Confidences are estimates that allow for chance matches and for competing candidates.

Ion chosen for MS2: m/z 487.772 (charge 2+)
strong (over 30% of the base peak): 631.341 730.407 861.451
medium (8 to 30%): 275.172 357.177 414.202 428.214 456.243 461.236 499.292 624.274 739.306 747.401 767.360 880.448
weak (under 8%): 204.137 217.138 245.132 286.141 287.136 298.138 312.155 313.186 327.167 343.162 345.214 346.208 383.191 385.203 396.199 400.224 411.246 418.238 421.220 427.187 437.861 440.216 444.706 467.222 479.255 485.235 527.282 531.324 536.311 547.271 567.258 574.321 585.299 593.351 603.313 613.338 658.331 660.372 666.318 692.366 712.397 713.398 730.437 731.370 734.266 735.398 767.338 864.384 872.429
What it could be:
1. LMVGLDAAGK (almost certain)
Modified residues: none | Calculated monoisotopic mass: 973.5267 Da | Backbone bonds with an ion: 8 of 9 | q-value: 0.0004 | Precursor neutral mass: 973.529 Da
Annotated peaks: {"y2 +GK": 204.137, "y3 +A": 275.172, "y4 +A": 346.208, "y5 +D": 461.236, "y6 +L": 574.321, "y7 +G": 631.341, "y8 +V": 730.407, "y9 +M": 861.451, "b2 +LM": 245.132, "y7-H2O": 613.338, "y8-H2O": 712.397, "a2": 217.138, "precursor-NH3++": 479.255, "int GLD": 286.141, "int GLDA": 357.177}

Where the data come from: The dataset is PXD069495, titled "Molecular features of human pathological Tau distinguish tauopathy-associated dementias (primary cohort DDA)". Species of origin: Homo sapiens. Sample details: material: cerebral cortex; clinical group: chronic traumatic encephalopathy; extract: sarkosyl-insoluble fraction. The peptides come from proteins digested with trypsin. Spectra from timsTOF Pro.